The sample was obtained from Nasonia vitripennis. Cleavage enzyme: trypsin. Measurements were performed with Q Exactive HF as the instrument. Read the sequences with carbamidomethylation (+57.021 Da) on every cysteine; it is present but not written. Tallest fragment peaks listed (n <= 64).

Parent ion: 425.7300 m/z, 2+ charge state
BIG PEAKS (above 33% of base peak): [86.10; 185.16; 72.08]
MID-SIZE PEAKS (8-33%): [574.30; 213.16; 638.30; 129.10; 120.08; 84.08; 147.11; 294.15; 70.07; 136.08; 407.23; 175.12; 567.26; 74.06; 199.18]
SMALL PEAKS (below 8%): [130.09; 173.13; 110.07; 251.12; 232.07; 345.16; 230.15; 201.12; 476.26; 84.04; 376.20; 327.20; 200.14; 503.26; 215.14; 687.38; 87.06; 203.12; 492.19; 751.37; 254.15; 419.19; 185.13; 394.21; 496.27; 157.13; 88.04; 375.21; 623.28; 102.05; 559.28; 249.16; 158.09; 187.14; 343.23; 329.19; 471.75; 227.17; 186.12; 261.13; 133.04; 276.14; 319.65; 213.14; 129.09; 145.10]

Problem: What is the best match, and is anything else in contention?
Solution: VLACLM[Oxidation]K
Estimated confidence: 99%

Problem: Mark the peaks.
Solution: {"imm V": 72.08, "imm K-NH3": 84.08, "imm L/I": 86.10, "y1-H2O": 129.10, "y1-NH3": 130.09, "imm C(cam)": 133.04, "y1": 147.11, "int. LA-CO": 157.13, "int. LA": 185.13, "a2": 185.16, "b2": 213.16, "y2-CH4SO": 230.15, "int. AC": 232.07, "int. LM[Oxidation]": 261.13, "y2-H2O": 276.14, "y2": 294.15, "y5++": 319.65, "y3-CH4SO": 343.23, "int. LAC": 345.16, "y6++": 376.20, "y3": 407.23, "int. ACLM[Oxidation]": 492.19, "y4-CH4SO": 503.26, "y4": 567.26, "y5-CH4SO": 574.30, "y5": 638.30, "y6-CH4SO": 687.38, "y6": 751.37}

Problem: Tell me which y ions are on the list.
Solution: y1, y2, y3, y4, y5 and y6.

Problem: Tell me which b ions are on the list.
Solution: b2.

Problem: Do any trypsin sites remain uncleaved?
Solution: Zero missed sites.

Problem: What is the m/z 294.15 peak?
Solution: The peak at m/z 294.15 is y2: the last 2 residues (MK), charge 1+.